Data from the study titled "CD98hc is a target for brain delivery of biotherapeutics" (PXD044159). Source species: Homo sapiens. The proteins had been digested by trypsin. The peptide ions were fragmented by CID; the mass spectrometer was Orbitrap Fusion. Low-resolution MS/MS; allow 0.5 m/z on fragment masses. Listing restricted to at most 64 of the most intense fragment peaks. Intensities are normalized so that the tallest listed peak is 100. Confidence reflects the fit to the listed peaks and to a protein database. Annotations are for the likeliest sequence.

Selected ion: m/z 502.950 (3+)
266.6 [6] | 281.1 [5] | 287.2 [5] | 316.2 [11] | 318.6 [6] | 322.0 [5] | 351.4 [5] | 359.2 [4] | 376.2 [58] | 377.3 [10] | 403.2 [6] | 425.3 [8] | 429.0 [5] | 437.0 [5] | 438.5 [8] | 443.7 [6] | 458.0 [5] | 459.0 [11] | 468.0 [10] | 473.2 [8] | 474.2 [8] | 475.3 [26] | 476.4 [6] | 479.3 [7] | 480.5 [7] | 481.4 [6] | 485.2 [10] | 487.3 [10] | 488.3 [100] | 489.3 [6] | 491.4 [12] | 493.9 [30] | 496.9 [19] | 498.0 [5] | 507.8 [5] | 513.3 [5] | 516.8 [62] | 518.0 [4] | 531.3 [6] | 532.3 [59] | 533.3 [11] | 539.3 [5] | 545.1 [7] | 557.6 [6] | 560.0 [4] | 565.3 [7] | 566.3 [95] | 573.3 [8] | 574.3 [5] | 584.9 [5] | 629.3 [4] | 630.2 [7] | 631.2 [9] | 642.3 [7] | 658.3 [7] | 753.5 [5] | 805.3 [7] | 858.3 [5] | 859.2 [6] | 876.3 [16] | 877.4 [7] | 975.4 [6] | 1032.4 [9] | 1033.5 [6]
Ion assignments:
m/z 376.2: y1 +K[TMT6plex]
m/z 475.3: y2 +V
m/z 532.3: y3 +G
m/z 266.6: y3 2+
m/z 631.2: y4 +V
m/z 316.2: y4 2+
m/z 425.3: y6 2+ +FA
m/z 545.1: b5
m/z 658.3: b6 +I
m/z 805.3: b7 +F
m/z 403.2: b7 2+
m/z 876.3: b8 +A
m/z 975.4: b9 +V
m/z 488.3: b9 2+
m/z 1032.4: b10 +G
m/z 516.8: b10 2+
m/z 566.3: b11 2+ +V
m/z 359.2: y1-NH3
m/z 496.9: precursor-H2O 3+
m/z 377.3: y1 isotope
m/z 476.4: y2 isotope
m/z 533.3: y3 isotope
m/z 877.4: b8 isotope
m/z 1033.5: b10 isotope
ID: NSDVEIFAVGVK[TMT6plex] (prob. 99%)
Modified residues: a TMT 6/10/11-plex tag on K12 | Elemental formula: C65[13C]4H112N15[15N]O21 | Share of listed intensity explained: 67% | Taxon: Homo sapiens | Measured neutral mass: 1505.828 Da | Residues whose order the peaks leave open: N1-E5